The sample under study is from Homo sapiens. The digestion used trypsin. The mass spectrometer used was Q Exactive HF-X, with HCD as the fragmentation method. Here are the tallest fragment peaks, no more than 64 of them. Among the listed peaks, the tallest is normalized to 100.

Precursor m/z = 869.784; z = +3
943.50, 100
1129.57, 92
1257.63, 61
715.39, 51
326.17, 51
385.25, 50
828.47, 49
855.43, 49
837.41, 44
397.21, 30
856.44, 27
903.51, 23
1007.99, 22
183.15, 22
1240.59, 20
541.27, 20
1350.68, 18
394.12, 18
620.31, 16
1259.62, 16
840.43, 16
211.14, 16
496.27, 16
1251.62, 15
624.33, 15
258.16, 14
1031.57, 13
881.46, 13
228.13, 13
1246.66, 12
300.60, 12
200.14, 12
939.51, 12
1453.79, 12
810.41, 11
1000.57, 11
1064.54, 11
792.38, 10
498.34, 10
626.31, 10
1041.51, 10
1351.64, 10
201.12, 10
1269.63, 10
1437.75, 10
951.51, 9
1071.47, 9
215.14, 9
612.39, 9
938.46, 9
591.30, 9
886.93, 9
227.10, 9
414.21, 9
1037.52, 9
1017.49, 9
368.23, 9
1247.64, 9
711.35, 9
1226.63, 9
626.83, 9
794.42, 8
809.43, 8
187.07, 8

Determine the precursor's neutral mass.
The neutral mass is 2606.330 Da, from (m/z − 1.00728) × 3.

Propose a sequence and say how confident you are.
EGKPSWGLPIDAVQWDICNLPLR 0.99

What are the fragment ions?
{"y8": 943.50, "y9": 1129.57, "y10": 1257.63, "y6": 715.39, "PID internal": 326.17, "y3": 385.25, "y7": 828.47, "b8": 855.43, "b8-H2O": 837.41, "PIDA internal": 397.21, "LP-CO internal": 183.15, "y10-NH3": 1240.59, "PSWGL internal": 541.27, "b13": 1350.68, "y10-H2O++": 620.31, "LP internal": 211.14, "PIDAV internal": 496.27, "b12": 1251.62, "PIDAVQ internal": 624.33, "VQ internal": 228.13, "VQ-CO internal": 200.14, "y4": 498.34, "b12++": 626.31, "y5": 612.39, "b17-NH3++": 938.46, "VQW internal": 414.21, "y3-NH3": 368.23, "b2": 187.07}